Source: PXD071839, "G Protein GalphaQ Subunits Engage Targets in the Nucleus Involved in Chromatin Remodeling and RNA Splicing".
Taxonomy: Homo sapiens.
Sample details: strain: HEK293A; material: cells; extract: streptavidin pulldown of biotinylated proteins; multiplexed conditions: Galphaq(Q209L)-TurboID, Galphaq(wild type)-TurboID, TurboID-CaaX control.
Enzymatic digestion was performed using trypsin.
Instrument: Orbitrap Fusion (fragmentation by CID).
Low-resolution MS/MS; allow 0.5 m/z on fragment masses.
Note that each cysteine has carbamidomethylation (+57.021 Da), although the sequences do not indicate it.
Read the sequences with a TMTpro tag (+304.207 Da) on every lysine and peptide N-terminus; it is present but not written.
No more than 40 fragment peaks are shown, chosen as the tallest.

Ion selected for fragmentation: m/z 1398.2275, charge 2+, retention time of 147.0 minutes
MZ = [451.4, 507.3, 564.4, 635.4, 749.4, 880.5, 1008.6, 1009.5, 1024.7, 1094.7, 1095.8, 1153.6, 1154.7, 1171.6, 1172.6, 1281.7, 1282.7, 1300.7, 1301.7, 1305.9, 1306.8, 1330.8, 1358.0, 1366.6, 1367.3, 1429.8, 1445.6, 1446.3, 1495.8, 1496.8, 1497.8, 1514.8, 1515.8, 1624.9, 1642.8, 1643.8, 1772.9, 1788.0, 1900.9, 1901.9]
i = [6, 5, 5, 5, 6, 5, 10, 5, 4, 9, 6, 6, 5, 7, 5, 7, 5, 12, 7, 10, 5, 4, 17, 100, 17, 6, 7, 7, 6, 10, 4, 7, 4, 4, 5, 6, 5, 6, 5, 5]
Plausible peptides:
- SDLEMQYETLQEELM[Oxidation]ALK (prob. 99%)
PTMs: oxidation on M15
Mass error: +5.0 ppm
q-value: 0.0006
Neutral mass: 2794.440 Da
Residues whose order the peaks leave open: S1-D2, L3-E4, T9-L10, L14-M15
Fragment ions: 451.4 (y1), 564.4 (y2), 635.4 (y3), 1024.7 (y6), 1281.7 (y8), 1495.8 (y10), 1624.9 (y11), 1788.0 (y12), 507.3 (b2), 749.4 (b4), 880.5 (b5), 1008.6 (b6), 1171.6 (b7), 1300.7 (b8), 1514.8 (b10), 1642.8 (b11), 1900.9 (b13), 1496.8 (b10-H2O), 1009.5 (b6 isotope), 1172.6 (b7 isotope), 1301.7 (b8 isotope), 1515.8 (b10 isotope), 1643.8 (b11 isotope), 1901.9 (b13 isotope)